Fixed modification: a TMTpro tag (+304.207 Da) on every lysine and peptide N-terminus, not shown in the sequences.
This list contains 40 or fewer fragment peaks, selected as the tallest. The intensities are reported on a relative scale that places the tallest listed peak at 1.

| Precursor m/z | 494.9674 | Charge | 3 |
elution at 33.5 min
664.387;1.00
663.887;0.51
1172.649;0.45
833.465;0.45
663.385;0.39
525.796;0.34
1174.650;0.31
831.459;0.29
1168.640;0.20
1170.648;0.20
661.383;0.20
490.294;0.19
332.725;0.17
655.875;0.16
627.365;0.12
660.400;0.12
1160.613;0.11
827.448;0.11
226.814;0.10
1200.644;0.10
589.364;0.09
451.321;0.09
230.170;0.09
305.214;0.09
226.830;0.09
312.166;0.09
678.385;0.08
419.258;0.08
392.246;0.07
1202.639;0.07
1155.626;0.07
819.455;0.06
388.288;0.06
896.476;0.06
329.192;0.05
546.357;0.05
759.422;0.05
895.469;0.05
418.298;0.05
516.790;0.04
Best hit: NAVTEGRK (very likely, 90%)
Modifications: only the fixed ones
Formula: C51[13C]14H113N15[15N]4O19
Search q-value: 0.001
Precursor neutral mass: 1481.880 Da
Stretches of unproven order: T4-E5, G6-R7
Fragment matches:
* 451.321 = y1 +K
* 332.725 = y3²⁺ +GR
* 419.258 = b1 +N
* 490.294 = b2 +A
* 589.364 = b3 +V
* 819.455 = b5 +TE
* 516.790 = b7²⁺ +GR
* 305.214 = cleaved tag

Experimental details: The proteins underwent trypsin digestion. The instrument was Orbitrap Fusion Lumos.